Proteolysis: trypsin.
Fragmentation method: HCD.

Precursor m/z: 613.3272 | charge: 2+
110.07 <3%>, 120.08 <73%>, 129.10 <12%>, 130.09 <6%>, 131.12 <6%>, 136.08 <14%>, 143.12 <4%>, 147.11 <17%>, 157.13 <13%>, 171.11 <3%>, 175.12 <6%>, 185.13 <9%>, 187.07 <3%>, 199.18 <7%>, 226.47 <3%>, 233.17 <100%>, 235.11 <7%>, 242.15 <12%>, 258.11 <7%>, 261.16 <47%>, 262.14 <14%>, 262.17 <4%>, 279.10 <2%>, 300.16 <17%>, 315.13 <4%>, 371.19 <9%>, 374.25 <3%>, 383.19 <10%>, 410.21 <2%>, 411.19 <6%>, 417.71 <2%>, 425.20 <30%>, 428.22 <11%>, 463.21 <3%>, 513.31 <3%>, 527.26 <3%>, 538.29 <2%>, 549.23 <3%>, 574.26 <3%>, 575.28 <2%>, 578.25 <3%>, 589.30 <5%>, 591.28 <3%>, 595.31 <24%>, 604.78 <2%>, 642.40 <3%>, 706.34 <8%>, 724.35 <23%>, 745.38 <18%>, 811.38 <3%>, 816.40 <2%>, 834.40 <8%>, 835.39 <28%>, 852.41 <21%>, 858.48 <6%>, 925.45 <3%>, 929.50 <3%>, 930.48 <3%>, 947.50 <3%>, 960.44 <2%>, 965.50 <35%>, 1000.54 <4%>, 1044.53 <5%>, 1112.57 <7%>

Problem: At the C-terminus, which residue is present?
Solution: K (lysine).

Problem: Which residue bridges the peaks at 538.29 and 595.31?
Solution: Between the peaks lies a gap of 57.02, matching glycine (G), for which the residue mass is 57.02.

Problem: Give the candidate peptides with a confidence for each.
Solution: LFIQEGIYDK (very strong)

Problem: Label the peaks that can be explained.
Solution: 120.08 imm. F; 129.10 y1-H2O; 130.09 y1-NH3; 136.08 imm. Y; 143.12 GI-CO internal; 147.11 y1; 171.11 GI internal; 187.07 EG internal; 233.17 a2; 242.15 IQ internal; 258.11 QE internal; 261.16 b2; 279.10 YD internal; 300.16 EGI internal; 315.13 QEG internal; 371.19 IQE internal; 374.25 b3; 417.71 y7-H2O++; 425.20 y3; 428.22 IQEG internal; 538.29 y4; 595.31 y5; 706.34 y6-H2O; 724.35 y6; 834.40 y7-H2O; 835.39 y7-NH3; 852.41 y7; 947.50 b8-NH3; 965.50 y8; 1112.57 y9

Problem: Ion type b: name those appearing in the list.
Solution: b2 and b3.

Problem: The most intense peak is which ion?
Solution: At m/z 233.17 the ion is a2, which denotes the first 2 residues (LF), charge 1+, minus CO.